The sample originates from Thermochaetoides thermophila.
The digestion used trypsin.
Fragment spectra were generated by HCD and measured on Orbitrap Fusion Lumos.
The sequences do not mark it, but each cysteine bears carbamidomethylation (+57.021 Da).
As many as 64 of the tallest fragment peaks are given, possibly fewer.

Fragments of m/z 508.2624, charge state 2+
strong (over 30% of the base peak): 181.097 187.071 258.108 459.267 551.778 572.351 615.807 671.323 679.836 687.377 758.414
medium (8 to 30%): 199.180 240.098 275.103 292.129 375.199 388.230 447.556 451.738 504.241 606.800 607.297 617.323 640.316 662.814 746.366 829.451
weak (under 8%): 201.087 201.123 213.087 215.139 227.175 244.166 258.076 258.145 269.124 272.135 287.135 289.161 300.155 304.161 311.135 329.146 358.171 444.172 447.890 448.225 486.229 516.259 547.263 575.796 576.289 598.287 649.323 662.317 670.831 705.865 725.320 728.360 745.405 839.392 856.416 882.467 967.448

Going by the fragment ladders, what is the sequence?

For the precursor at m/z 508.2624 in charge state 2+, the neutral mass is 1014.510 Da.

With water plus a proton (19.018) as the starting point, the y ladder from the C-terminus reads:
y2 289.161: +270.143 = a mass that would fit N + R
y3 388.230: +99.069 = V
y4 459.267: +71.037 = A
y5 572.351: +113.084 = L/I
y6 687.377: +115.026 = D
y7 758.414: +71.037 = A
y8 829.451: +71.037 = A
MH+ minus the last y ion: 186.07 = a mass that would fit W, or A + D, or E + G

b ladder, starting at 1.007 for a proton, read from the N-terminus:
b? 187.071: +186.064 = a mass that would fit W, or A + D, or E + G
b? 258.108: +71.037 = A
b? 329.146: +71.038 = A
b? 444.172: +115.026 = D

Putting the steps together: <186.064>AADLAV<270.143>. This is not a full sequence. L = Leu or Ile.

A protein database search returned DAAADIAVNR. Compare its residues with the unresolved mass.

186.064 Da is DA, whose residues add up to 186.064.
270.143 Da is NR, whose residues add up to 270.144.
Peptide mass: 1014.509 Da (calculated).

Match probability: 0.99
Peak labels: b2 at 187.071, b3-H2O at 240.098, b3 at 258.108, y2-NH3 at 272.135, y2 at 289.161, internal ADI at 300.155, b4-H2O at 311.135, b4 at 329.146, y3 at 388.230, b5 at 444.172, y4 at 459.267, y5 at 572.351, y6 at 687.377, y7 at 758.414, y8 at 829.451